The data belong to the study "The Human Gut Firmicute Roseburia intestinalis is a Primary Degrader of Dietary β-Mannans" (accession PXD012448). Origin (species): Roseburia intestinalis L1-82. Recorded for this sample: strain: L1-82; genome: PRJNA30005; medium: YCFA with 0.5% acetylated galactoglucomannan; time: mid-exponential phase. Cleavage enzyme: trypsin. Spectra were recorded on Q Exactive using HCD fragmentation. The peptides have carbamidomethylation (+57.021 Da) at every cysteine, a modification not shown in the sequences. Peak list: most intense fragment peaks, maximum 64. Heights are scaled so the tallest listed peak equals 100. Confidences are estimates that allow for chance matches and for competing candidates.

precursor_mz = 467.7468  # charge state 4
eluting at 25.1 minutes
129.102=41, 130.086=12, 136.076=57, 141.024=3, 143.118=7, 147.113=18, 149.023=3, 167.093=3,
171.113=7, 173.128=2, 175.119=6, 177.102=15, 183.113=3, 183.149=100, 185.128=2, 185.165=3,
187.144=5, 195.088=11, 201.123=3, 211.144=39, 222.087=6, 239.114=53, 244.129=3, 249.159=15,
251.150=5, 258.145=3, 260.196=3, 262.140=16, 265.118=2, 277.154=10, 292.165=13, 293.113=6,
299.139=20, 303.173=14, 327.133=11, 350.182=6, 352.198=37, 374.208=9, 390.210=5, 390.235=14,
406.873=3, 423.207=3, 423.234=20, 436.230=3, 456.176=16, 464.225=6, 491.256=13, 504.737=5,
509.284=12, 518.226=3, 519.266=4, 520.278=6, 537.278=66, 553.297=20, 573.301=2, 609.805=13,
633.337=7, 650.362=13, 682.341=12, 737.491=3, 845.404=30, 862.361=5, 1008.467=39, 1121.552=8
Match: THLANLPIYYEYKDK
Estimated probability: 99%
Other contenders: none close
Mass error: +3.5 ppm | Explained intensity: 82% | Protein: ABC transporter, solute-binding protein (RIL182_01586, C7G847) | Residues: 250-264 | Order taken from the database: T1-H2
Ion assignments:
mz,ion
147.113,y1
262.140,y2
390.235,y3
553.297,y4
277.154,y4^2
682.341,y5
845.404,y6
423.207,y6^2
1008.467,y7
504.737,y7^2
1121.552,y8
609.805,y9^2
406.873,y9^3
239.114,b2
352.198,b3
423.234,b4
537.278,b5
650.362,b6
374.208,b7^2
129.102,y1-18
130.086,y1-17
244.129,y2-18
519.266,b5-18
633.337,b6-17
509.284,a5
183.149,internal LP-28
185.128,internal LA
211.144,internal LP
251.150,internal HL
265.118,internal YE-28
292.165,internal YK
293.113,internal YE
299.139,internal YY-28
327.133,internal YY
436.230,internal HLAN
456.176,internal YYE
136.076,Imm-Y